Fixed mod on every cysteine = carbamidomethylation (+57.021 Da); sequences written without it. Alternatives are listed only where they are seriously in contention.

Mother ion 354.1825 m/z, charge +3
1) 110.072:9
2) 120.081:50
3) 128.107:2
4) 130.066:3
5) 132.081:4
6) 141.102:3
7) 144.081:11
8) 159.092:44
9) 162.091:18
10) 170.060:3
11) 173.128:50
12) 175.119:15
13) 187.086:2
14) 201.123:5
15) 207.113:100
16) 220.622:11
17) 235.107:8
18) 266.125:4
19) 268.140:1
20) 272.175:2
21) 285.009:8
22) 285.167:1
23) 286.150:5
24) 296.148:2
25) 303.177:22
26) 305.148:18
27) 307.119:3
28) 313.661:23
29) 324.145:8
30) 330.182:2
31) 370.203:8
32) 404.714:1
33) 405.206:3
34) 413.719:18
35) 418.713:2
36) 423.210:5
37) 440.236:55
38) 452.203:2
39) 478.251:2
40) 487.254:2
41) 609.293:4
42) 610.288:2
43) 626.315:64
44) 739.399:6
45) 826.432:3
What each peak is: 175.12 y1 +R; 303.18 y2 +Q; 440.24 y3 +H; 220.62 y3^2; 626.32 y4 +W; 313.66 y4^2; 739.40 y5 +L; 370.20 y5^2; 826.43 y6 +S; 413.72 y6^2; 487.25 y7^2 +F; 235.11 b2 +SF; 285.17 y2-H2O; 286.15 y2-NH3; 423.21 y3-NH3; 609.29 y4-NH3; 305.15 y4-NH3^2; 404.71 y6-H2O^2; 405.21 y6-NH3^2; 478.25 y7-H2O^2; 207.11 a2; 173.13 int SL-CO; 201.12 int SL; 266.13 int HQ; 296.15 int WH-CO; 324.15 int WH; 452.20 int WHQ; 110.07 imm H; 120.08 imm F; 159.09 imm W
Rank 1: SFSLWHQR
Confidence: very high
Modifications: none
Explained intensity: 89%
Species: Homo sapiens
Precursor neutral mass: 1059.526 Da

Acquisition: Sample source (organism): Homo sapiens. Fragmentation | HCD.